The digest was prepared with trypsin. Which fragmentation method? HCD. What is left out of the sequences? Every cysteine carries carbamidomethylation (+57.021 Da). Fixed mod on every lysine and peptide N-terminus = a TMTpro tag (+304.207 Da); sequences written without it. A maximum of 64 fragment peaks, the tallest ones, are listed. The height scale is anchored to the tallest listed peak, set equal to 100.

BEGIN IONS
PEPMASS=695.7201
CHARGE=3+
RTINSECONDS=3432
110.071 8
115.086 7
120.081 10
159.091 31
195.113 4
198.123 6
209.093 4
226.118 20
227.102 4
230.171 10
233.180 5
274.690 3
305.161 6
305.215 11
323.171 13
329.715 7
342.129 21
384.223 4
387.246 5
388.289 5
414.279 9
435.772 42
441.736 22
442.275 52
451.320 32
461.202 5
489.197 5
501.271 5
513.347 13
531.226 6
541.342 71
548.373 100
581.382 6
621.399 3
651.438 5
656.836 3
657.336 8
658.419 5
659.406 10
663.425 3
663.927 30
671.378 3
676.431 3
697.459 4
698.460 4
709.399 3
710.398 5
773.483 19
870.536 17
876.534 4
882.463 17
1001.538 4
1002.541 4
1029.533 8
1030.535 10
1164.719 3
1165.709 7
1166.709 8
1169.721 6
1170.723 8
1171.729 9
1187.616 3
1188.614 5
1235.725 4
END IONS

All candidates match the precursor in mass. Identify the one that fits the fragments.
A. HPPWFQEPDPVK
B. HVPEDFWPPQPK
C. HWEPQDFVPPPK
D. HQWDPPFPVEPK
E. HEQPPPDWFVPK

Candidate B, HVPEDFWPPQPK.

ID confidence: almost certain, 99%
Interpreted peaks:
* 110.071 = Imm-H
* 120.081 = Imm-F
* 159.091 = Imm-W
* 195.113 = internal-PP
* 198.123 = internal-PQ-CO
* 209.093 = internal-PE-H2O
* 226.118 = internal-PQ
* 227.102 = internal-PE
* 274.690 = y2++
* 305.215 = tag ion
* 323.171 = internal-PPQ
* 342.129 = internal-PED
* 384.223 = b4++
* 387.246 = y4++
* 414.279 = a1
* 435.772 = y5++
* 441.736 = b5++
* 442.275 = b1
* 451.320 = y1
* 489.197 = internal-PEDF
* 513.347 = a2
* 541.342 = b2
* 548.373 = y2
* 656.836 = b8++
* 658.419 = y3-H2O
* 659.406 = y3-NH3
* 676.431 = y3
* 773.483 = y4
* 870.536 = y5
* 882.463 = b5
* 1001.538 = a6
* 1002.541 = a6 isotope
* 1029.533 = b6
* 1030.535 = b6 isotope